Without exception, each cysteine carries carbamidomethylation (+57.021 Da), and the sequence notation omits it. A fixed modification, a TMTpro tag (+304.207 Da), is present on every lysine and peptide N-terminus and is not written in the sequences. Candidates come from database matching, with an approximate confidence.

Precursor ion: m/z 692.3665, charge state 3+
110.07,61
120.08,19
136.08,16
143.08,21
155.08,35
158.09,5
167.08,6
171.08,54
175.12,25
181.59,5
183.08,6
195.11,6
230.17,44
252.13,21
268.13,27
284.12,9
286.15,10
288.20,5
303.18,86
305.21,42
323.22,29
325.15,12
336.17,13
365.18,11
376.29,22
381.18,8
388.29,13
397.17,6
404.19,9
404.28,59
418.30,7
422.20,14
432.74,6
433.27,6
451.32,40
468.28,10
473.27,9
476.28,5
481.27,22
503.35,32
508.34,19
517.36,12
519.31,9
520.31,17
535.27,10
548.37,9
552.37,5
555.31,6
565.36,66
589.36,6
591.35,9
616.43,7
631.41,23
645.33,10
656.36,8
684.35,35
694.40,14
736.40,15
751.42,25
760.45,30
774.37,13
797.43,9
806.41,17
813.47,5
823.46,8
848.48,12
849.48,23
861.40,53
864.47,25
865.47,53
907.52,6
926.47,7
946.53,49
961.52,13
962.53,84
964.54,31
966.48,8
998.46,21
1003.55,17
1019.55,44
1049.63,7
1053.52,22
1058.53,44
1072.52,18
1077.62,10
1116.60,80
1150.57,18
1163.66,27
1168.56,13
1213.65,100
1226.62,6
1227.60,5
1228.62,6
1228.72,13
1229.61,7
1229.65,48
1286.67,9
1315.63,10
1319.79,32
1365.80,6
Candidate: VVQEFGLHSENLDQR, probability 0.99
Modified residues: only the fixed ones; Precursor error: +0.4 ppm; Matched intensity: 30%; Backbone bonds with an ion: 12 of 14; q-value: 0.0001; Order not shown by the fragments: N11-D13
Marked peaks: y2 = 303.18 | immonium H = 110.07 | b1 = 404.28 | y7 = 861.40 | b6-18 = 946.53 | tag ion = 305.21 | b2 = 503.35 | b6 = 964.54 | b4 = 760.45 | y1 = 175.12 | b3 = 631.41 | a1 = 376.29 | y8 = 998.46 | immonium F = 120.08 | y7-18^2 = 422.20 | y6 = 774.37 | y10 = 1168.56 | y11 = 1315.63 | y5 = 645.33 | b7 = 1077.62 | y2-17 = 286.15 | a7 = 1049.63 | b5 = 907.52 | y1-17 = 158.09

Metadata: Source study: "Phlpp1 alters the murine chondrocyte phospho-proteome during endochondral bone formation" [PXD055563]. In terms of species, the sample is from Mus musculus. Sample conditions: material: chondrocytes; extract: total protein (unenriched); fraction: 11. For digestion, trypsin was used. These spectra were measured on Orbitrap Fusion Lumos.